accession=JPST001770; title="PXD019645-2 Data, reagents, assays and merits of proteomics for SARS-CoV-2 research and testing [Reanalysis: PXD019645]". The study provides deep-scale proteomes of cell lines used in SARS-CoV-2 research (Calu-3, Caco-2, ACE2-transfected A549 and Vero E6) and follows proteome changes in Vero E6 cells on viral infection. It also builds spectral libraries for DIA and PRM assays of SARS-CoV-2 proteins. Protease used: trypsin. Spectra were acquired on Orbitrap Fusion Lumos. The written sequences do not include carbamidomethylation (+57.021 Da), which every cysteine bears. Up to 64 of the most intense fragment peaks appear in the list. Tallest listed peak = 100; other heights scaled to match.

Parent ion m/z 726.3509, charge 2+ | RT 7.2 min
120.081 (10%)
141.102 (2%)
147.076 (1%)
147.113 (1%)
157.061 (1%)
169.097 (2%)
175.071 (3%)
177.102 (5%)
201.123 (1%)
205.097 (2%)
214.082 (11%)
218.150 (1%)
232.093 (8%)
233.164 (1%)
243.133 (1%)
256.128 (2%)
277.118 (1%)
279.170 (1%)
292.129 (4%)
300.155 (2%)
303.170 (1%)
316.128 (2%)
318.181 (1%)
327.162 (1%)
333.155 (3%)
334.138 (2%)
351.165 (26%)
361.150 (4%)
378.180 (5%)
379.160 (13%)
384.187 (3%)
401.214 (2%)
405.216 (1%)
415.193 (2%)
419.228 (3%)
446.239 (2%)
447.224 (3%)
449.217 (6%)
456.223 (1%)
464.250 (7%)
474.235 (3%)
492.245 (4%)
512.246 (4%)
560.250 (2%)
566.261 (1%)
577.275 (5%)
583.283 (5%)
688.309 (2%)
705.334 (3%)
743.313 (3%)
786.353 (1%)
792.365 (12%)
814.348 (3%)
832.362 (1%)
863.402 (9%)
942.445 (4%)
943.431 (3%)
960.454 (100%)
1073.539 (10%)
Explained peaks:
147.113 → y1
218.150 → y2
378.180 → y3
449.217 → y4
577.275 → y5
705.334 → y6
792.365 → y7
863.402 → y8
960.454 → y9
1073.539 → y10
175.071 → b2
232.093 → b3
379.160 → b4
492.245 → b5
201.123 → y2-NH3
560.250 → y5-NH3
688.309 → y6-NH3
942.445 → y9-H2O
943.431 → y9-NH3
157.061 → b2-H2O
214.082 → b3-H2O
361.150 → b4-H2O
474.235 → b5-H2O
147.076 → a2
351.165 → a4
464.250 → a5
141.102 → PA-CO internal
169.097 → PA internal
177.102 → GF-CO internal
205.097 → GF internal
256.128 → PAS internal
292.129 → SGF internal
318.181 → GFL internal
384.187 → PASQ internal
405.216 → SGFL internal
415.193 → ASQQ internal
512.246 → PASQQ internal
583.283 → PASQQA internal
120.081 → imm. F
Match: SSGFLPASQQACAK
Est. probability: 99%
Chemical formula: C61H98N18O21S
Error: -0.1 ppm
Backbone bonds with an ion: 12 of 13
Residues the ladder does not order: none